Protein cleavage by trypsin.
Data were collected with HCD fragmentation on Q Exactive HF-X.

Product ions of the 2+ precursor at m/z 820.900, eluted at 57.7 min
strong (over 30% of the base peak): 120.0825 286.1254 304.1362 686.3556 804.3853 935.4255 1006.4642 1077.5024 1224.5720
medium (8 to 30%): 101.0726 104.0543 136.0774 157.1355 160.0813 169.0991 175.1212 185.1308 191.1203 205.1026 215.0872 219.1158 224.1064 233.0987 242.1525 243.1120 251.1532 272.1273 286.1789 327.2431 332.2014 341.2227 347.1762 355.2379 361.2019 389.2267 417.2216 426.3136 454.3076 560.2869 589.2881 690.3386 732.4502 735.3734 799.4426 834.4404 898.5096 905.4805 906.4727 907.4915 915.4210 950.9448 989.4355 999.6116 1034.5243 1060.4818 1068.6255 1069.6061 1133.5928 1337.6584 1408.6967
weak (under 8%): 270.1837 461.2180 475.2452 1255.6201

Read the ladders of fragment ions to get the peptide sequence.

The neutral mass calculated from the precursor m/z 820.900 and charge 2+ is 1639.785 Da.

Here is the y series, read from the C-terminus and starting from water plus a proton (19.018):
y1 175.1212: +156.1034 = R
y2 361.2019: +186.0807 = W
y3 475.2452: +114.0433 = N
y4 589.2881: +114.0429 = N
y5 690.3386: +101.0505 = T
y6 804.3853: +114.0467 = N
y7 935.4255: +131.0402 = M
y8 1006.4642: +71.0387 = A
y9 1077.5024: +71.0382 = A
y10 1224.5720: +147.0696 = F
y11 1337.6584: +113.0864 = L/I
y12 1408.6967: +71.0383 = A
How far from the last y ion to MH+? 232.10 = perhaps M + T (order unknown)

The b series goes from the N-terminus, and its starting value is a proton (1.007):
b2 233.0987: +232.0914 = perhaps M + T (order unknown)
b3 304.1362: +71.0375 = A
b4 417.2216: +113.0854 = L/I

Partial sequence: [232.0914]ALFAAMNTNNWR. Any L could be I.

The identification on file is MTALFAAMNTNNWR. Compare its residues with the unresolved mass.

232.0914: MT, 232.088 by calculation
Calculated mass 1639.760 Da; observed 1639.785 Da.

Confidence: firm, 99%
Ion assignments: {"104.05": "imm. M", "120.08": "imm. F", "157.14": "AL-CO internal", "175.12": "y1", "185.13": "AL internal", "205.10": "a2", "215.09": "b2-H2O", "233.10": "b2", "286.13": "b3-H2O", "286.18": "TAL internal", "304.14": "b3", "332.20": "ALF internal", "361.20": "y2", "389.23": "a4", "417.22": "b4", "475.25": "y3", "589.29": "y4", "690.34": "y5", "804.39": "y6", "935.43": "y7", "989.44": "y8-NH3", "1006.46": "y8", "1060.48": "y9-NH3", "1077.50": "y9", "1224.57": "y10", "1337.66": "y11", "1408.70": "y12"}
Looks chimeric with: AFQNVASFDDTMVEAVSDETRK (3+), giving b2 219.12, b3 347.18, b4 461.22, b5 560.29, y6 735.37, y7 834.44, y8 905.48, y9 1034.52, y10 1133.59